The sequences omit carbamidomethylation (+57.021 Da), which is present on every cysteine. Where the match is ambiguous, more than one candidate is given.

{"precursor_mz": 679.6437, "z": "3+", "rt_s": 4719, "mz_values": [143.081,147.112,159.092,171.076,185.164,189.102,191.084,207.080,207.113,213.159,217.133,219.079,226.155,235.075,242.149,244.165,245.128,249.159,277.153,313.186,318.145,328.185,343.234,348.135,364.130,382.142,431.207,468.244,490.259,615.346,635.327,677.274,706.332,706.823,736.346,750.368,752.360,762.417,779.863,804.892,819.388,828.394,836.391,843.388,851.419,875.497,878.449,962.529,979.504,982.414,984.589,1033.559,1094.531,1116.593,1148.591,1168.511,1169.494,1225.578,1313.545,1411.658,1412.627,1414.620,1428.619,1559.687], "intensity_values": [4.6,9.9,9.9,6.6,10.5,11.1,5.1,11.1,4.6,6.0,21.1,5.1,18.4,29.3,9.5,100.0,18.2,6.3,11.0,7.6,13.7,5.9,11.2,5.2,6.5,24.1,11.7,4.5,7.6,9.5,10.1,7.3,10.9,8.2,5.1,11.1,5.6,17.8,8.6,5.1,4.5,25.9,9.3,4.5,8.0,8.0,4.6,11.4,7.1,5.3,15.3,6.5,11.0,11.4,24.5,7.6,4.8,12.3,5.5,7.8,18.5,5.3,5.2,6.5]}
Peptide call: M[+15.9949]SFPFWMDTKDYEVPK
Conf.: 99%
Other contenders: none close
Modified residues: oxidation on M1 | Precursor error: +1.6 ppm | Intensity explained: 57% | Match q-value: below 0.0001 | Source protein: Uncharacterized protein (A0A7M7IX93) | Residues: 249-264 | Protein's organism: Nasonia vitripennis | Measured neutral mass: 2035.909 Da | Residues whose order the peaks leave open: M1-S2, D11-E13
Annotated peaks: 147.112 [y1] | 244.165 [y2] | 343.234 [y3] | 750.368 [y6] | 878.449 [y7] | 979.504 [y8] | 490.259 [y8++] | 1094.531 [y9] | 1225.578 [y10] | 1411.658 [y11] | 706.332 [y11++] | 779.863 [y12++] | 828.394 [y13++] | 235.075 [b2] | 382.142 [b3] | 226.155 [y2-H2O] | 819.388 [y13-H2O++] | 171.076 [b2-CH4SO] | 318.145 [b3-CH4SO] | 364.130 [b3-H2O] | 207.080 [a2] | 217.133 [int(FP-CO)] | 245.128 [int(FP)] | 431.207 [int(PFW)] | 677.274 [int(PFWMD)] | 159.092 [imm. W]

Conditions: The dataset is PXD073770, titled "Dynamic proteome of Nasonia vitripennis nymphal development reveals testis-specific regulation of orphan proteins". The sample derives from Nasonia vitripennis. Protease used: trypsin. The measurements were made on Q Exactive HF.